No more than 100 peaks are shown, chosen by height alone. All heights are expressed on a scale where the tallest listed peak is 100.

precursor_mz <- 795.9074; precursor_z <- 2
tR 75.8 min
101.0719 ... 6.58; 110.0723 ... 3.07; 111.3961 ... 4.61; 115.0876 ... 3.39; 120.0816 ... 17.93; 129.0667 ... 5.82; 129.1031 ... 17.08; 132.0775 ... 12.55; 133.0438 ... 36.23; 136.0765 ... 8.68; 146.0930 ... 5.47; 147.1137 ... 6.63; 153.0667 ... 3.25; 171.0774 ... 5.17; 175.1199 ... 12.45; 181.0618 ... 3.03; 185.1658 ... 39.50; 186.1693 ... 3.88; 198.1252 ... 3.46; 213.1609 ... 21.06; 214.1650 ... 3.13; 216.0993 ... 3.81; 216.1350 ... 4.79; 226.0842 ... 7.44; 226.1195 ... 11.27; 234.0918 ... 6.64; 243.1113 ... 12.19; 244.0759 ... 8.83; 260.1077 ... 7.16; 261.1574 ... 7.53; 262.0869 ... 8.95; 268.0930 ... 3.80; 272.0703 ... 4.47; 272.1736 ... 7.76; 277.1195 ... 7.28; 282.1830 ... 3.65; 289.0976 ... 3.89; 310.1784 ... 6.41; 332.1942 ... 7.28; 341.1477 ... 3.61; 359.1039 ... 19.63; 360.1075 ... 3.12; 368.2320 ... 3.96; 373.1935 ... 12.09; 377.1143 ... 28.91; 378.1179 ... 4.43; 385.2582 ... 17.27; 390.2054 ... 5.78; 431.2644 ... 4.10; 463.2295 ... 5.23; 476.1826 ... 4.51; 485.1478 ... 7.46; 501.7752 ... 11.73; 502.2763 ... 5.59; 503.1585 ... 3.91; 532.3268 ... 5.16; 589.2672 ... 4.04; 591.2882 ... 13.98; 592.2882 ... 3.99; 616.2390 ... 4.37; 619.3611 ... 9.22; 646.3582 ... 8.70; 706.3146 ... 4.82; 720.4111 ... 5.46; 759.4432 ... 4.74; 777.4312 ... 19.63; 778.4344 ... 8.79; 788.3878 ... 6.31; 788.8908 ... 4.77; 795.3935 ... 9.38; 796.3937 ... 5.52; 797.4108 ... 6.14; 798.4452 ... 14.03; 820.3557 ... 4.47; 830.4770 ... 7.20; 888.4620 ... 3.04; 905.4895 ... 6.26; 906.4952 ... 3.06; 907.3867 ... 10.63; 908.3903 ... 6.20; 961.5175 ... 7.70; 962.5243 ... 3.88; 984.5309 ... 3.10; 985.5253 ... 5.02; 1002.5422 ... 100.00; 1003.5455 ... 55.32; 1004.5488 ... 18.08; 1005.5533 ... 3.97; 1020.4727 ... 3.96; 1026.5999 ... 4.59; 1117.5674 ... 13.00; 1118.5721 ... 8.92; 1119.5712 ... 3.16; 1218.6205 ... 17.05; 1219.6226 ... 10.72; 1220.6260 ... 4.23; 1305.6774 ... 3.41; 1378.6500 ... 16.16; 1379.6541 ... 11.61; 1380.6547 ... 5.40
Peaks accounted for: y1 +R = 175.1199, y3 +PL = 385.2582, y4 +F = 532.3268, y5 +S = 619.3611, y6 +T = 720.4111, y7 +G = 777.4312, y8 +Q = 905.4895, y9 +P = 1002.5422, y9 2+ = 501.7752, y10 +D = 1117.5674, y11 +T = 1218.6205, y12 +C(cam) = 1378.6500, b2 +IV = 213.1609, b3 +C(cam) = 373.1935, b5 +TD = 589.2672, y3-NH3 = 368.2320, y8-NH3 = 888.4620, y9-H2O = 984.5309, y9-NH3 = 985.5253, a2 = 185.1658, internal PQ-CO = 198.1252, internal PQ = 226.1195, internal C(cam)T-CO = 234.0918, internal C(cam)T-H2O = 244.0759, internal VC(cam) = 260.1077, internal C(cam)T = 262.0869, internal DPQ = 341.1477, internal C(cam)TD-H2O = 359.1039, internal C(cam)TD = 377.1143, internal VC(cam)TD = 476.1826, Imm-Q = 101.0719, Imm-F = 120.0816, Imm-C(cam) = 133.0438, a2 isotope = 186.1693, b2 isotope = 214.1650, internal C(cam)TD-H2O isotope = 360.1075, internal C(cam)TD isotope = 378.1179, y9 2+ isotope = 502.2763, y7 isotope = 778.4344, y8 isotope = 906.4952, y9 isotope = 1003.5455, y9 2nd isotope = 1004.5488, y9 3rd isotope = 1005.5533, y10 isotope = 1118.5721, y10 2nd isotope = 1119.5712, y11 isotope = 1219.6226, y11 2nd isotope = 1220.6260, y12 isotope = 1379.6541, y12 2nd isotope = 1380.6547
Ranking:
- IVC(cam)TDPQGTSFPLR | 0.99
Formula: C69H111N19O22S | Matched intensity: 66% | From protein: Acetyl-CoA carboxylase (ACC1, A0A1D8PRR7) | Residues: 1469-1482 | Protein's organism: Candida albicans | Observed mass: 1589.800 Da | Stretches of unproven order: I1-V2, P12-L13

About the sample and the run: The sample comes from Candida albicans. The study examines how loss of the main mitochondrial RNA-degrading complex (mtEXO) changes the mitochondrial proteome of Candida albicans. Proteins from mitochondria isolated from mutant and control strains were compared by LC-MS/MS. Protease for the digest: trypsin. Acquired on LTQ Orbitrap Elite with HCD.